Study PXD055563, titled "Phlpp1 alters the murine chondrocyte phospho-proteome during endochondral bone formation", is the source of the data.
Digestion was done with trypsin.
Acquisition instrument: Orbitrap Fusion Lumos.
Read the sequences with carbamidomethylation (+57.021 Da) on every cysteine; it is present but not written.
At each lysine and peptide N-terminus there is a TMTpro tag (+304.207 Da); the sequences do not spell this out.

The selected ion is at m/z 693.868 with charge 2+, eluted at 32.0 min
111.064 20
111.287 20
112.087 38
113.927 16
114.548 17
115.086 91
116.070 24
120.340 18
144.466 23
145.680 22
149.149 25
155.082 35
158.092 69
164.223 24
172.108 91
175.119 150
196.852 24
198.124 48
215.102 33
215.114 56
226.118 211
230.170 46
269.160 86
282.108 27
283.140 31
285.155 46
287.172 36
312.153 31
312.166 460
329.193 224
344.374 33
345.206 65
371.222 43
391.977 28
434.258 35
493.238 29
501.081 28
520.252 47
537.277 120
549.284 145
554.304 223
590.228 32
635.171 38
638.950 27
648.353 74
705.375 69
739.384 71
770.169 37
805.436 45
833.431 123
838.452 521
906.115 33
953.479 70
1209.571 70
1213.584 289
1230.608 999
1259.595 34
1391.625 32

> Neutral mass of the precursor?
The calculation (m/z − 1.00728) × 2 returns 1385.721 Da.

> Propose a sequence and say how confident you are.
- EDVGQPQPGR, probability 99%

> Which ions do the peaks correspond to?
112.087 immonium R-NH3, 155.082 int PG, 158.092 y1-NH3, 175.119 y1, 198.124 int QP-CO, 215.102 int DV, 215.114 y2-NH3, 226.118 int QP, 283.140 int GQP, 285.155 int VGQ, 312.166 y3-NH3, 329.193 y3, 434.258 b1, 537.277 y5-NH3, 549.284 b2, 554.304 y5, 648.353 b3, 705.375 b4, 739.384 y7, 805.436 a5, 833.431 b5, 838.452 y8, 953.479 y9

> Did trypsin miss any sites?
No.

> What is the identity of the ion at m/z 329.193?
m/z 329.193 corresponds to y3, i.e. the last 3 residues (PGR), charge 1+.